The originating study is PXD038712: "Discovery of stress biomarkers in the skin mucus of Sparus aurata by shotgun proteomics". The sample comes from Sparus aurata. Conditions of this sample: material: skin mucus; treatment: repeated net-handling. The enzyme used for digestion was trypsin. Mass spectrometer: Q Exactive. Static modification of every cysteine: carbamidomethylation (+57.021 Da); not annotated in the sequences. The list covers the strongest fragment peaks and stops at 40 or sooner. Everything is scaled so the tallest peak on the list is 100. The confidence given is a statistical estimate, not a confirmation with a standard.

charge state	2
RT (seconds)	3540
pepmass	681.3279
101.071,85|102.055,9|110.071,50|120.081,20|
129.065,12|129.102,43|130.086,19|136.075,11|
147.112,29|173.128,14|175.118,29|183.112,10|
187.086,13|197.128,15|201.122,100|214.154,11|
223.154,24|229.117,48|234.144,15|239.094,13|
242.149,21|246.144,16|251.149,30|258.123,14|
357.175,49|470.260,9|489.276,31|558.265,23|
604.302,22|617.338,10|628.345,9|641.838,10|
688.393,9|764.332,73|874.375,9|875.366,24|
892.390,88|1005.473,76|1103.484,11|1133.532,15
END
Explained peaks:
imm. Q: 101.07
y1: 175.12
a2: 201.12
int LQ-CO: 214.15
b2: 229.12
int LQ: 242.15
b3: 357.18
b4: 470.26
y4: 489.28
y9-H2O++: 558.27
y5: 604.30
y6: 764.33
y7-H2O: 874.38
y7-NH3: 875.37
y7: 892.39
y8: 1005.47
y9: 1133.53
Hits:
1. DLQLQCDSNIR	confident, 99%
Modifications: only the fixed ones
Elemental formula: C54H92N18O21S
Calculated monoisotopic mass: 1360.6405 Da
Share of listed intensity explained: 64%
Backbone bonds with an ion: 7 of 10
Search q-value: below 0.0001
From protein: non-specific serine/threonine protein kinase (SLK, A0A671WEK7)
Species: Sparus aurata
Observed mass: 1360.641 Da
Residues the ladder does not order: D1-L2, S8-I10